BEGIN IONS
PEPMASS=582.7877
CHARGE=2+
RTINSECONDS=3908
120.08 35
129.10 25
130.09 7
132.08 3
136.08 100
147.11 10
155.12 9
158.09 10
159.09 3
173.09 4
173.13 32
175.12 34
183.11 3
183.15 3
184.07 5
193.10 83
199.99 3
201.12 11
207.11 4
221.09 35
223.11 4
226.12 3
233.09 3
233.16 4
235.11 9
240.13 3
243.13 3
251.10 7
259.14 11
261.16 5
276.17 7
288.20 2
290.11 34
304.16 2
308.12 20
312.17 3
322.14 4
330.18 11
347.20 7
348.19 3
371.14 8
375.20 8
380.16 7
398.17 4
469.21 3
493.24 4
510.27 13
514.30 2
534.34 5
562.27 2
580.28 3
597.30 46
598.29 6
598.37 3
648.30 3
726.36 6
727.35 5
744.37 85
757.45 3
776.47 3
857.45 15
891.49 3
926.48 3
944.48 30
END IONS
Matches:
1) GYSIFSYATR, probability 0.99
Explained intensity: 85%; Neutral mass: 1163.561 Da
Fragment annotation: 120.08: Imm-F; 136.08: Imm-Y; 158.09: y1-NH3; 173.09: internal-AT; 173.13: internal-SI-CO; 175.12: y1; 183.11: internal-SI-H2O; 193.10: a2; 201.12: internal-SI; 207.11: internal-FS-CO; 221.09: b2; 223.11: internal-YS-CO; 233.09: internal-YS-H2O; 233.16: internal-IF-CO; 235.11: internal-FS; 251.10: internal-YS; 259.14: y2-NH3; 261.16: internal-IF; 276.17: y2; 290.11: b3-H2O; 308.12: b3; 322.14: internal-SYA; 330.18: y3-NH3; 347.20: y3; 348.19: internal-SIF; 380.16: internal-FSY-H2O; 398.17: internal-FSY; 469.21: internal-FSYA; 493.24: y4-NH3; 510.27: y4; 580.28: y5-NH3; 597.30: y5; 726.36: y6-H2O; 727.35: y6-NH3; 744.37: y6; 857.45: y7; 926.48: y8-H2O; 944.48: y8

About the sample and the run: Protease: trypsin. The spectra were recorded on Q Exactive.